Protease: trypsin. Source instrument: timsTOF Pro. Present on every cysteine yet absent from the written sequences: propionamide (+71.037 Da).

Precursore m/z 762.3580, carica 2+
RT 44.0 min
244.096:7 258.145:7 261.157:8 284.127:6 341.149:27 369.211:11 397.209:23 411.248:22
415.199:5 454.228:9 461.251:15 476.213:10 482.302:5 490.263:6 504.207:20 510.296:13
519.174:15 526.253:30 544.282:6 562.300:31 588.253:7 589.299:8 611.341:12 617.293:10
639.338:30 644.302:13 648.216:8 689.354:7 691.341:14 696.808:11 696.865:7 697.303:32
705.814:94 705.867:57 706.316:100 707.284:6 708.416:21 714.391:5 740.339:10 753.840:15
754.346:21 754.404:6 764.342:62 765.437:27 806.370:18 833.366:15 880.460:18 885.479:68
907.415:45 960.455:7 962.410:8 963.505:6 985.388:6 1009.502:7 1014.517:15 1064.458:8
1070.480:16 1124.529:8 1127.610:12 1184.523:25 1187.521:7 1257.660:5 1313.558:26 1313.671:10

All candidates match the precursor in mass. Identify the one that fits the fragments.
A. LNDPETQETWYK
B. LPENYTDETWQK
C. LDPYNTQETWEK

B
The number of matched b and y ions is 1 for A, 13 for B and 1 for C.

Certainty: 99%
Assignments: y2-17 258.145 | b4 454.228 | y3 461.251 | int. PENY 504.207 | y4-18 544.282 | y4 562.300 | a5 589.299 | b5 617.293 | y5 691.341 | y11-18^2 696.808 | y11-17^2 697.303 | y11^2 705.814 | y11^2 isotope 706.316 | precursor-17^2 753.840 | precursor-17^2 isotope 754.346 | y6 806.370 | b7 833.366 | y7 907.415 | b8 962.410 | y8 1070.480 | y9 1184.523 | y10 1313.558